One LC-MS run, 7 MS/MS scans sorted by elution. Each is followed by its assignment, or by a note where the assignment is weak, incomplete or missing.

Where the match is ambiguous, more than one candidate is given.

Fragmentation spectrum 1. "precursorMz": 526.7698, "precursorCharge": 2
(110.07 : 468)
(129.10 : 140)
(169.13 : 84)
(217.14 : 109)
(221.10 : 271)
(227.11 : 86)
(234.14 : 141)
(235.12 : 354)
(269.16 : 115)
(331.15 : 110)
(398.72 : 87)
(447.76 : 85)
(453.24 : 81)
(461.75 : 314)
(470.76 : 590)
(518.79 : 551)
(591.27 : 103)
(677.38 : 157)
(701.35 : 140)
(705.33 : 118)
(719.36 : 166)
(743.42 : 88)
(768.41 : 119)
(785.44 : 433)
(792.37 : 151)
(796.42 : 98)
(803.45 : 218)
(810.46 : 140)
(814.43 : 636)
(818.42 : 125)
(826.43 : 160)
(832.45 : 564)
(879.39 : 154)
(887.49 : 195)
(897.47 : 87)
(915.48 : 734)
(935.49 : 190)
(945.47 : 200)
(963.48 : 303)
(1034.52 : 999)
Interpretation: HPNNQKLMA (high, 99%)
Bonds covered: 6 of 8
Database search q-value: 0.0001
Species: Homo sapiens
Annotated peaks:
ion	m/z
y(2)	221.10
y(7)	818.42
y(8)	915.48
b(2)	235.12
b(5)	591.27
b(6)	719.36
b(7)	832.45
b(8)	963.48
b(3)-H2O	331.15
b(6)-H2O	701.35
b(7)-H2O	814.43
b(8)-H2O	945.47
a(8)	935.49
imm(H)	110.07

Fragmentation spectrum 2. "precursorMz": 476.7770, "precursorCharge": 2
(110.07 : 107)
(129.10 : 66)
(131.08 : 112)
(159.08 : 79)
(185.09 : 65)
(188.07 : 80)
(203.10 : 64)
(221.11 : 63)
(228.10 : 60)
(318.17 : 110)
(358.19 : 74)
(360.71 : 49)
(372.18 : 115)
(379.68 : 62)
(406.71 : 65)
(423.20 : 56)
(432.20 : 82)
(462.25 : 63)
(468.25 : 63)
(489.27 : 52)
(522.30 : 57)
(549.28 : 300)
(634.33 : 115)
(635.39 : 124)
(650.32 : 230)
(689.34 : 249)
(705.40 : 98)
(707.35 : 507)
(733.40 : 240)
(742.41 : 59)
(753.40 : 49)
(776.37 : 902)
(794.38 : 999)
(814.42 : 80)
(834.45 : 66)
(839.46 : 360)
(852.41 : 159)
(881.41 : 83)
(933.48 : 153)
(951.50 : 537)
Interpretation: LPKQPAPTT (fairly high, 90%)
Bonds covered: 4 of 8
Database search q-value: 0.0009
Species: Homo sapiens
Annotated peaks:
ion	m/z
y(2)	221.11
y(3)	318.17
y(7)	742.41
y(8)	839.46
b(6)	635.39
y(2)-H2O	203.10
y(5)-H2O	468.25

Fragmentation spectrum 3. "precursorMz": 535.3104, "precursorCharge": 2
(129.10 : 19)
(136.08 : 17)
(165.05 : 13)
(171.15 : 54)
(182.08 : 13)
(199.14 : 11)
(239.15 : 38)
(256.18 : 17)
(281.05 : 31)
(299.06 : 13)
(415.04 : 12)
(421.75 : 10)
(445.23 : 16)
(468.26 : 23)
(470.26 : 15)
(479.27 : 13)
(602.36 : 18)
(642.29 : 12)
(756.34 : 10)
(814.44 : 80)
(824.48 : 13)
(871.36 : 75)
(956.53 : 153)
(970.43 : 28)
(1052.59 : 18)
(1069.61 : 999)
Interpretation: VRPDTVRNL (fairly high, 90%)
Bonds covered: 3 of 8
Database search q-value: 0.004
Species: Homo sapiens
Annotated peaks:
ion	m/z
y(5)	602.36
y(7)	814.44
b(2)	256.18
b(4)	468.26
b(7)	824.48
b(2)-NH3	239.15
parent	1069.61

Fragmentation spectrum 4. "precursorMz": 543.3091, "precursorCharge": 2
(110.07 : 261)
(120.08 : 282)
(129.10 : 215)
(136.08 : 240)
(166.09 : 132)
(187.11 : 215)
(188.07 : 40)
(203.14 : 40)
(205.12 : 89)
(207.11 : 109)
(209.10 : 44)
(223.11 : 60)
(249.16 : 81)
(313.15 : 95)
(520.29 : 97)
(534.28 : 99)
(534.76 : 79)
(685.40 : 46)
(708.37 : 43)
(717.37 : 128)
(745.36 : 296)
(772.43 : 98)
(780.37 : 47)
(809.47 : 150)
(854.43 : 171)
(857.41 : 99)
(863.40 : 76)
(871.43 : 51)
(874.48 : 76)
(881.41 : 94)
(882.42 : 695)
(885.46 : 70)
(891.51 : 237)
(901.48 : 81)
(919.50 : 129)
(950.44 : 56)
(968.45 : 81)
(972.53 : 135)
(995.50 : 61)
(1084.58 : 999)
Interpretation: LYNNIKHAL (medium, 70%) or LAVRSFVFF (very low, 10%) or none of these (very low, 20%)
Annotated peaks, assuming the first:
ion	m/z
y(2)	203.14
y(7)	809.47
y(8)	972.53
a(2)	249.16
imm(H)	110.07
imm(Y)	136.08
Looks chimeric with: KVKNSQSFF [z=2] - y(1) 166.09, y(2) 313.15, b(6) 685.40, b(7) 772.43, y(7) 857.41, b(8) 919.50

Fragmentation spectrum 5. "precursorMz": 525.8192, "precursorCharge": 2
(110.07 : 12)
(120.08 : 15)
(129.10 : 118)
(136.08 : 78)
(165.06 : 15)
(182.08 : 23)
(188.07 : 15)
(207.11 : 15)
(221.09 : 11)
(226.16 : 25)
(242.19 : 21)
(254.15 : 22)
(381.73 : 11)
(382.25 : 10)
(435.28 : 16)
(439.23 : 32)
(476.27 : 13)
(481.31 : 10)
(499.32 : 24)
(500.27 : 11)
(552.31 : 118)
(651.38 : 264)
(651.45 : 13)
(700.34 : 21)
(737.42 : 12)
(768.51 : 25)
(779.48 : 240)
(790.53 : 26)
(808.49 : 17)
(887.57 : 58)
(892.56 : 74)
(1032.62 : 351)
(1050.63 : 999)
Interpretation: GTLKVLRTY (high, 99%)
Bonds covered: 7 of 8
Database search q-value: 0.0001
Annotated peaks:
ion	m/z
y(1)	182.08
y(3)	439.23
y(4)	552.31
y(5)	651.38
y(6)	779.48
y(7)	892.56
b(5)	499.32
b(7)	768.51
b(8)++	435.28
y(6)-NH3++	381.73
b(3)-H2O	254.15
b(4)-H2O	382.25
b(5)-H2O	481.31
parent	1050.63
imm(Y)	136.08

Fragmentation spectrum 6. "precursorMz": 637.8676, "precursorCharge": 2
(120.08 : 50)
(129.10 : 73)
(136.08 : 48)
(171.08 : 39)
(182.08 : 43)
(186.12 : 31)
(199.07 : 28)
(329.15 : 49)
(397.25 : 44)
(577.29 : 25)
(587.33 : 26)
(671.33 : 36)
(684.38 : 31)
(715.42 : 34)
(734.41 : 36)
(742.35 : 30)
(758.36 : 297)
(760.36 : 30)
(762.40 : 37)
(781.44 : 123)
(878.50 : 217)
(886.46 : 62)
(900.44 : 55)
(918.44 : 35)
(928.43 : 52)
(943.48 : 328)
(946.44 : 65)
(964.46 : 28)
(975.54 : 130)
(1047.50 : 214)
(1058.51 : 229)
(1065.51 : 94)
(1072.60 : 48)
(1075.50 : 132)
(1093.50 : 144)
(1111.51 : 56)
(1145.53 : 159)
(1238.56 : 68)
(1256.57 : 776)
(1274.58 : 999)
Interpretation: YPARVPPPPPIA (fairly high, 90%)
Bonds covered: 6 of 11
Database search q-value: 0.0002
Species: Homo sapiens
Annotated peaks:
ion	m/z
y(4)	397.25
b(5)	587.33
b(6)	684.38
b(7)	781.44
b(8)	878.50
b(9)	975.54
b(10)	1072.60
imm(Y)	136.08
Looks chimeric with: ESDGKSRWFY [z=2] - y(1) 182.08, y(2) 329.15, y(4) 671.33, y(5) 758.36, b(7) 760.36, y(6) 886.46, y(7) 943.48, b(8) 946.44, y(8) 1058.51, b(9) 1093.50, y(9) 1145.53

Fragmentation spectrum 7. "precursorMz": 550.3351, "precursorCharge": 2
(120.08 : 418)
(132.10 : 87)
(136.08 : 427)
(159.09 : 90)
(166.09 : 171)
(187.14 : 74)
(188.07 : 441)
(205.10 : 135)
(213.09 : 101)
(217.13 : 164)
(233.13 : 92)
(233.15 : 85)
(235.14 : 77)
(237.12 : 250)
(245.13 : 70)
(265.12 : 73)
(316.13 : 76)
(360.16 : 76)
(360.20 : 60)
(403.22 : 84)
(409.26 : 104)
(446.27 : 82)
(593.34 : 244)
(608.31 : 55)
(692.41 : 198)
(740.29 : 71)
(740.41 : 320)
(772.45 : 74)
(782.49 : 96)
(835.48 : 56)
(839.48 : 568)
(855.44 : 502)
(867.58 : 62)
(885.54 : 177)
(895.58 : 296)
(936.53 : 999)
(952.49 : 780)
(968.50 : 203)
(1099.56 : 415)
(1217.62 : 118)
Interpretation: LTILRNALW (fairly high, 90%)
Bonds covered: 4 of 8
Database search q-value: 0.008
Species: Homo sapiens
Annotated peaks:
ion	m/z
y(1)	205.10
y(6)	772.45
y(7)	885.54
b(7)	782.49
b(8)	895.58
a(2)	187.14
a(8)	867.58
imm(W)	159.09
Looks chimeric with: YPFFRGVTI [z=2] - y(1) 132.10, y(2) 233.15, y(6) 692.41, y(7) 839.48, y(8) 936.53, b(8) 968.50

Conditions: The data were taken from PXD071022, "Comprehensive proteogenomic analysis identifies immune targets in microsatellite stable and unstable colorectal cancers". Source species: Homo sapiens. Keep in mind that nobody digested this sample with a protease before measuring it. Instrument of acquisition: Orbitrap Ascend.